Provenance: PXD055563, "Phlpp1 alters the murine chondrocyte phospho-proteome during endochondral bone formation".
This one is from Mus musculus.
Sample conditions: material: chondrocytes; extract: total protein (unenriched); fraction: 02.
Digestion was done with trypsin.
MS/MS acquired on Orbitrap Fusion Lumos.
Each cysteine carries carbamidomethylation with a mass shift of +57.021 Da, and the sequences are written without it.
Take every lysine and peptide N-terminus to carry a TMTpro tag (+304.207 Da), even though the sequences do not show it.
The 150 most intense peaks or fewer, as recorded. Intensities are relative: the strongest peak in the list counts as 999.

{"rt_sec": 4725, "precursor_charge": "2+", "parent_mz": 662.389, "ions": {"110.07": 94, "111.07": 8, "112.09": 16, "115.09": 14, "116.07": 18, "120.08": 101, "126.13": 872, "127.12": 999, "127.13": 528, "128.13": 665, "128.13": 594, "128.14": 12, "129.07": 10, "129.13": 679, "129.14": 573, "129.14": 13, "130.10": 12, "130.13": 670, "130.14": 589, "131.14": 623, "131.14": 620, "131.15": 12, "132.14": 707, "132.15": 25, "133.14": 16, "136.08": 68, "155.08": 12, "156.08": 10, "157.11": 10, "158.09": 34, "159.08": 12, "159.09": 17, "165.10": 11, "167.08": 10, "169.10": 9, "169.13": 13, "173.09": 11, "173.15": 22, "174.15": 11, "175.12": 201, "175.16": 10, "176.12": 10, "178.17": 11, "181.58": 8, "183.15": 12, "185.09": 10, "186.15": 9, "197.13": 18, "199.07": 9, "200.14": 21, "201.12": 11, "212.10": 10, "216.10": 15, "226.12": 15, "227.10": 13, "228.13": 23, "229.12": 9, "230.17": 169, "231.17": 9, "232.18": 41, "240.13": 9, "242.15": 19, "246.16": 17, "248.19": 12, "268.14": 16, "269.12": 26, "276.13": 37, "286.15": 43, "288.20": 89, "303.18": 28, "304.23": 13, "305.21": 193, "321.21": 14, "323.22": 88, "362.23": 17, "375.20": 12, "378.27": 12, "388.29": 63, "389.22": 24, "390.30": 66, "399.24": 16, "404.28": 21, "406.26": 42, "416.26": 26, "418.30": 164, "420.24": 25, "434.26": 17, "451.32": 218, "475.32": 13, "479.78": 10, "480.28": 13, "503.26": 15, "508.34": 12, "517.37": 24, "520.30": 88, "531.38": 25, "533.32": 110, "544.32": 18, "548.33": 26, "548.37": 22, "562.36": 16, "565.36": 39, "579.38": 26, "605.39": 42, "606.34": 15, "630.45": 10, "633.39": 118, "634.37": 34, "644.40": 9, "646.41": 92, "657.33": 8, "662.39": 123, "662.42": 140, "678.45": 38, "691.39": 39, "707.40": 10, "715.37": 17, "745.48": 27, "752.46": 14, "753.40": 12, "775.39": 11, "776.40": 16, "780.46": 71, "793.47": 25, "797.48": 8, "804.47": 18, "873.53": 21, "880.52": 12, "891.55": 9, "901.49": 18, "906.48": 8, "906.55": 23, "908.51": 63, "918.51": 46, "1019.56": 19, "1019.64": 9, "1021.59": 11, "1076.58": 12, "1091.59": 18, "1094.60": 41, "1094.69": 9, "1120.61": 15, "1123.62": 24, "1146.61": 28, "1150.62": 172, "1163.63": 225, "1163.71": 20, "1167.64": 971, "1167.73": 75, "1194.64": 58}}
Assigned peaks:
175.12,y1 +R
303.18,y2 +Q
416.26,y3 +I
544.32,y4 +Q
691.39,y5 +F
804.47,y6 +I
918.51,y7 +N
406.26,b1 +T
520.30,b2 +N
633.39,b3 +I
780.46,b4 +F
908.51,b5 +Q
1021.59,b6 +I
157.11,y1-H2O
158.09,y1-NH3
286.15,y2-NH3
399.24,y3-NH3
901.49,y7-NH3
378.27,a1
605.39,a3
752.46,a4
880.52,a5
662.39,precursor(2+)
112.09,imm. R-NH3
120.08,imm. F
305.21,intact tag
126.13,tag reporter
127.12,tag reporter
127.13,tag reporter
128.13,tag reporter
128.13,tag reporter
128.14,tag reporter
129.13,tag reporter
129.14,tag reporter
129.14,tag reporter
130.13,tag reporter
130.14,tag reporter
131.14,tag reporter
131.14,tag reporter
131.15,tag reporter
132.14,tag reporter
132.15,tag reporter
133.14,tag reporter
176.12,y1 13C
Candidate sequences:
  TNIFQIQR, very strong
PTMs: only the fixed ones; Bond coverage: 7 of 7; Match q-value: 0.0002